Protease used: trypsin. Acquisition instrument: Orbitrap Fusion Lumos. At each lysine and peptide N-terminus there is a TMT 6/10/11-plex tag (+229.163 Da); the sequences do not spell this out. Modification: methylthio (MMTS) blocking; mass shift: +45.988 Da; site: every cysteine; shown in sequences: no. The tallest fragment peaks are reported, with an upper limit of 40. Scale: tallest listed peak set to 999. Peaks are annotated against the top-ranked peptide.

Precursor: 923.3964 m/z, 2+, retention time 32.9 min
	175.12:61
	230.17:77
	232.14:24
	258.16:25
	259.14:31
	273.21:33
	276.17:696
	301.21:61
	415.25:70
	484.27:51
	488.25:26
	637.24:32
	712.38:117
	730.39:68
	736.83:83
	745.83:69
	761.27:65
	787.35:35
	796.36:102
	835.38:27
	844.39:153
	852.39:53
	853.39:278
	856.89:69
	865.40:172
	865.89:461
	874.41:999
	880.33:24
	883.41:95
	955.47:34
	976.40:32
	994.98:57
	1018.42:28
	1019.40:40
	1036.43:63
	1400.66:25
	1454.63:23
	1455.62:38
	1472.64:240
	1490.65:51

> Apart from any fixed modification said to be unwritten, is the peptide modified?
Yes, namely phosphorylation on S3.

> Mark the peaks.
y1+ 175.12; tag ion 230.17; y2-H2O+ 258.16; y2-NH3+ 259.14; a1+ 273.21; y2+ 276.17; b1+ 301.21; b2+ 415.25; b3-H3PO4+ 484.27; y4+ 488.25; y5+ 637.24; b5-H3PO4+ 712.38; b11-H3PO4++ 736.83; b12-H3PO4++ 787.35; parent-H3PO4++ 874.41; b7-H3PO4+ 955.47; y8-H2O+ 1018.42; y8-NH3+ 1019.40; y8+ 1036.43; b11-H3PO4+ 1472.64

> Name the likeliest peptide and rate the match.
ANS(+79.97)LDNERCPDTR
Match probability: 99%

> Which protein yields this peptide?
Phosphofurin acidic cluster sorting protein 2 (Pacs2, Q3V3Q7), residues 422 to 434.